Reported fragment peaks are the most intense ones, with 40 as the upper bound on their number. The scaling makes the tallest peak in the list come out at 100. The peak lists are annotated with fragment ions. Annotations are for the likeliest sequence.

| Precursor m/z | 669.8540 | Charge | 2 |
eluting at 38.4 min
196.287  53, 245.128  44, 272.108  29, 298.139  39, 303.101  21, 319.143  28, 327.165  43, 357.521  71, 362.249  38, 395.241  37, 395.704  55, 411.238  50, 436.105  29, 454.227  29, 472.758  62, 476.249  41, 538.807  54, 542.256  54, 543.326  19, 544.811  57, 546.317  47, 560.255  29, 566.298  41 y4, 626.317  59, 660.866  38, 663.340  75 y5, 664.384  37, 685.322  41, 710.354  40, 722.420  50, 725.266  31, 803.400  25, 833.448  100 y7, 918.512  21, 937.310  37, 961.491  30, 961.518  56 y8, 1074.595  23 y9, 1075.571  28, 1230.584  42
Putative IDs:
#1 TYLQAVPYLDR (99%)
Molecular formula: C62H95N15O18
Bonds covered: 5 of 10
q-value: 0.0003
Protein match: NADH-quinone oxidoreductase subunit D (nuoD, Q57DU8)
Protein positions: 57-67
Species: Brucella abortus
Residues whose order the peaks leave open: T1-Y2, A5-V6, Y8-R11

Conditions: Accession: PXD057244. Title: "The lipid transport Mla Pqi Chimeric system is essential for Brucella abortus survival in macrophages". Taxon: Brucella abortus. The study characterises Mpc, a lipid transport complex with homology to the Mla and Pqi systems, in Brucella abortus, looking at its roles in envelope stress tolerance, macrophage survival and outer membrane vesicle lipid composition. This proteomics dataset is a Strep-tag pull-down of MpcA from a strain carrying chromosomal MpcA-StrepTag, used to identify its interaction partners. Recorded for this sample: material: cell lysate; extract: Strep-tag affinity pull-down of MpcA (MagStrep XT beads). Protease used: trypsin. Measurements were performed with timsTOF Pro as the instrument.